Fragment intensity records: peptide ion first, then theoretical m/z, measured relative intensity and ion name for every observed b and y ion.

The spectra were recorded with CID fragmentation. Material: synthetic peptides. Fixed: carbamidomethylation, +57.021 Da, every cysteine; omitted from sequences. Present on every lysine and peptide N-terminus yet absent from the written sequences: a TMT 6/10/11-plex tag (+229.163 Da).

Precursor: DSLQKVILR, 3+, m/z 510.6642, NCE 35
175.119 22 y1
288.203 4 y2
345.197 24 b1
401.287 4 y3
429.310 7 y5++
432.229 8 b2
493.340 9 y6++
500.355 7 y4
515.818 42 b5++
545.313 9 b3
549.882 10 y7++
565.353 76 b6++
593.398 51 y8++
621.895 100 b7++
673.372 5 b4
678.437 68 b8++

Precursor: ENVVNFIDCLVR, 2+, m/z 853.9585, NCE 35
274.187 2 y2
359.213 11 b1
387.271 2 y3
473.256 23 b2
547.302 100 y4
572.324 28 b3
617.834 1 y10++
662.329 11 y5
671.393 31 b4
674.856 2 y11++
775.413 11 y6
785.435 25 b5
922.482 10 y7
932.504 22 b6
1036.524 28 y8
1045.588 18 b7
1135.593 27 y9
1160.615 91 b8
1234.661 8 y10
1320.646 5 b9
1348.704 21 y11
1433.730 7 b10
1532.798 15 b11

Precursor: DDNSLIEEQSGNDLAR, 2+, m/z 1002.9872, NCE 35
345.197 34 b1
359.240 60 y3
460.224 100 b2
474.267 5 y4
574.267 23 b3
588.310 5 y5
616.299 2 y11++
645.331 16 y6
661.299 49 b4
716.357 4 y13++
732.363 30 y7
773.379 9 y14++
774.383 88 b5
860.422 47 y8
887.467 91 b6
1016.510 63 b7
1118.507 80 y10
1145.552 58 b8
1231.591 49 y11
1273.611 30 b9
1344.675 25 y12
1360.643 15 b10
1417.664 5 b11
1431.707 23 y13
1531.707 9 b12
1545.750 74 y14
1646.734 60 b13
1660.777 27 y15
1759.818 8 b14
1830.855 20 b15

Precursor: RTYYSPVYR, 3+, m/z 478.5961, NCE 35
169.595 2 y2++
175.119 15 y1
193.639 5 b1++
244.163 5 b2++
267.655 16 y4++
325.695 4 b3++
338.182 10 y2
386.271 2 b1
407.226 11 b4++
437.251 26 y3
450.742 26 b5++
499.269 17 b6++
534.303 86 y4
548.803 100 b7++
621.336 33 y5
630.335 53 b8++
650.382 2 b3
784.399 9 y6
813.446 2 b4
900.478 3 b5
947.462 6 y7
1048.510 2 y8
1096.599 7 b7